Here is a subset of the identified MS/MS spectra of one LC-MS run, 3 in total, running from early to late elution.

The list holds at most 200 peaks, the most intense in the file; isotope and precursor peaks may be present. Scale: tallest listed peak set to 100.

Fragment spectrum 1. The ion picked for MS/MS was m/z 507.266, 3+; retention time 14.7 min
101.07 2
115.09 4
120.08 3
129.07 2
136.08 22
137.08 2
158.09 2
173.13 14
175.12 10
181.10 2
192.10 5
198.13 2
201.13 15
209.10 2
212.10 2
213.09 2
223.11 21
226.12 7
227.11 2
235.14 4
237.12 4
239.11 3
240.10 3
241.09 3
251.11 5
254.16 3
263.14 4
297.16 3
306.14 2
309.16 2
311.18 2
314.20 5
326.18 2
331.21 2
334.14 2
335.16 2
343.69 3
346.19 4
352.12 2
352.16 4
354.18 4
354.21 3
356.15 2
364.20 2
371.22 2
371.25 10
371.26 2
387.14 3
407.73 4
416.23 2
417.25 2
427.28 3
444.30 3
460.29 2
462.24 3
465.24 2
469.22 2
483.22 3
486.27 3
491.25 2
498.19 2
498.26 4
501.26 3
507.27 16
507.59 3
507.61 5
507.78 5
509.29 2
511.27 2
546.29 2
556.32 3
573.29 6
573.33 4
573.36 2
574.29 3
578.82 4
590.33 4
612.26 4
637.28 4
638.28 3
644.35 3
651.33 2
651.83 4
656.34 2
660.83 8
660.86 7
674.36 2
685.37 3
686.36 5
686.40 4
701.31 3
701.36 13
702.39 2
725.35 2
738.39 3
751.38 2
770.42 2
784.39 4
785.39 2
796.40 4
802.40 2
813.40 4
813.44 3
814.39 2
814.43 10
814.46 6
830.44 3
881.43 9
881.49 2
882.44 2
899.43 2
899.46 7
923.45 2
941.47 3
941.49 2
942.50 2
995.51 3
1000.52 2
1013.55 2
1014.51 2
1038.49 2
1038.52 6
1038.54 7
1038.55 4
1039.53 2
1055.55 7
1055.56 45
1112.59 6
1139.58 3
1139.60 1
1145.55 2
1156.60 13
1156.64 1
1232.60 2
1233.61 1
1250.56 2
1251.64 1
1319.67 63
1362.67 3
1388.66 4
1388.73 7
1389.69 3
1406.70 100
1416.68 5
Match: ISYTPQQEELRR (99%)
Modifications: none
Molecular formula: C65H106N20O22
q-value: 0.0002
Order not shown by the fragments: P5-Q6
Peak identities:
175.12,y1
331.21,y2
444.30,y3
573.36,y4
702.39,y5
830.44,y6
1055.56,y8
1156.60,y9
578.82,y9^2
1319.67,y10
1406.70,y11
201.13,b2
465.24,b4
158.09,y1-17
314.20,y2-17
427.28,y3-17
556.32,y4-17
685.37,y5-17
941.47,y7-17
1038.54,y8-17
1139.58,y9-17
651.33,y10-18^2
651.83,y10-17^2
1389.69,y11-17
173.13,a2
501.26,p-18^3
507.27,p^3
354.18,int. PQQ
483.22,int. PQQE
612.26,int. PQQEE
136.08,imm. Y

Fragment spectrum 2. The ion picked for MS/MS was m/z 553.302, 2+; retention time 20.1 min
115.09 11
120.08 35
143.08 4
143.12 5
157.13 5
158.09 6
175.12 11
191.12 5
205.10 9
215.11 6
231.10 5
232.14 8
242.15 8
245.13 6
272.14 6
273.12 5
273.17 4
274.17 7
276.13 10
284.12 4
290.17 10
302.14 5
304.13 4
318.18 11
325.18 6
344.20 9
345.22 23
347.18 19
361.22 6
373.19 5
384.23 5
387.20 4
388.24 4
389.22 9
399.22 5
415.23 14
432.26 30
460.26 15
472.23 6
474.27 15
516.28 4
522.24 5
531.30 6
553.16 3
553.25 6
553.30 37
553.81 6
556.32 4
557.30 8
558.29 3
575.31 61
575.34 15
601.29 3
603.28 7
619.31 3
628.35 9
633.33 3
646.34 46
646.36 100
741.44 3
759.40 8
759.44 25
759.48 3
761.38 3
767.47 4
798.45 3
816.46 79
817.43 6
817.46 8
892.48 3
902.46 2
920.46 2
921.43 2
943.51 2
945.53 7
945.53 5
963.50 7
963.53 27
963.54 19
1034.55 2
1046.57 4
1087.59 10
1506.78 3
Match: AAFGLATEIGR (99%)
Modifications: none
Molecular formula: C49H80N14O15
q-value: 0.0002
Order not shown by the fragments: none
Peak identities:
175.12,y1
232.14,y2
345.22,y3
474.27,y4
575.31,y5
646.36,y6
759.44,y7
816.46,y8
963.53,y9
1034.55,y10
143.08,b2
347.18,b4
460.26,b5
531.30,b6
761.38,b8
158.09,y1-17
215.11,y2-17
557.30,y5-18
558.29,y5-17
628.35,y6-18
798.45,y8-18
945.53,y9-18
272.14,b3-18
115.09,a2
432.26,a5
553.30,p^2
231.10,int. TE
242.15,int. GLA
284.12,int. ATE-18
302.14,int. ATE
318.18,int. FGL
389.22,int. AFGL
120.08,imm. F
553.81,p^2 13C
817.46,y8 13C

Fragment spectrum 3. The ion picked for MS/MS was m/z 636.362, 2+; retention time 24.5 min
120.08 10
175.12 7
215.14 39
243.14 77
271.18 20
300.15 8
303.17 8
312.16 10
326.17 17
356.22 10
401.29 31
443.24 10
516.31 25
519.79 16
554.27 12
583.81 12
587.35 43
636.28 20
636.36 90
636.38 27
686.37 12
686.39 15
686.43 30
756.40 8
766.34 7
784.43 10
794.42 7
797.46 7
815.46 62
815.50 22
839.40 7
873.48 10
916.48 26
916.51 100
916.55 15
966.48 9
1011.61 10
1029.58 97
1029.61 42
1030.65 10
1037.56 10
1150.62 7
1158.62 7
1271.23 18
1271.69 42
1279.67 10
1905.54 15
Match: LELTEVADLIR (99%)
Modifications: none
Molecular formula: C56H98N14O19
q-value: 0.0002
Order not shown by the fragments: E5-V6
Peak identities:
175.12,y1
401.29,y3
516.31,y4
587.35,y5
815.46,y7
916.51,y8
1029.58,y9
1158.62,y10
243.14,b2
356.22,b3
756.40,b7
271.18,y2-17
797.46,y7-18
215.14,a2
636.36,p^2
300.15,int. EVA

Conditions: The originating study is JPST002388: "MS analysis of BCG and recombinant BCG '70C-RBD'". Sample details: organism: Mycobacterium bovis BCG; medium: Sauton medium; extract: SDS-PAGE gel band, in-gel trypsin digest. The sample was digested using trypsin. Measurements were performed with TripleTOF 5600 as the instrument.